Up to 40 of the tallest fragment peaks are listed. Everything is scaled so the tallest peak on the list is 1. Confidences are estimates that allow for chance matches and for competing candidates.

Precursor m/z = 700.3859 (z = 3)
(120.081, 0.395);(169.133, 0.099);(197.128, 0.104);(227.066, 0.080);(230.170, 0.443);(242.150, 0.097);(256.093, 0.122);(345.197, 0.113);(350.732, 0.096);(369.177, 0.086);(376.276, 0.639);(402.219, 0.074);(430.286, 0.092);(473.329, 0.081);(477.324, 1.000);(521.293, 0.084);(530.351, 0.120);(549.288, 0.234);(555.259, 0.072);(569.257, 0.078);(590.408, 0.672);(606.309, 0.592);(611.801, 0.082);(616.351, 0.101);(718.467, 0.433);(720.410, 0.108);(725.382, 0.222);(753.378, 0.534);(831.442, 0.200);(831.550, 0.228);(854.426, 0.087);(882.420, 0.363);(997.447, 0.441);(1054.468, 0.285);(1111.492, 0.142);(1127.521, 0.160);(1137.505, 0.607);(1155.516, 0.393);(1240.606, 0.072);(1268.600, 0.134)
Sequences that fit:
- [TMT6plex]-DGFGFEDGTLLQLTK[TMT6plex]	0.99
Modifications: a TMT 6/10/11-plex tag on the N-terminus and a TMT 6/10/11-plex tag on K15; Chemical formula: C90[13C]8H153N19[15N]2O29; Precursor error: +0.3 ppm; Share of listed intensity explained: 84%; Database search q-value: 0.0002; Source protein: Ectonucleoside triphosphate diphosphohydrolase 5 (Entpd5, Q6P6S9); Position in protein: 388-402; Stretches of unproven order: none
Annotation: 120.081 F immonium, 230.170 tag ion, 242.150 internal LQ, 345.197 b1, 350.732 y4-H2O 2+, 376.276 y1, 402.219 b2, 477.324 y2, 521.293 a3, 549.288 b3, 590.408 y3, 606.309 b4, 718.467 y4, 725.382 a5, 753.378 b5, 831.550 y5, 854.426 a6, 882.420 b6, 997.447 b7, 1054.468 b8, 1127.521 a9, 1137.505 b9-H2O, 1155.516 b9, 1240.606 a10, 1268.600 b10

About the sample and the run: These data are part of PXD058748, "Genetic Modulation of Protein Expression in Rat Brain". Sample: Rattus norvegicus. Sample details: material: whole brain. The digesting enzyme was trypsin. The measurements used Orbitrap Fusion as the mass spectrometer and HCD for fragmentation.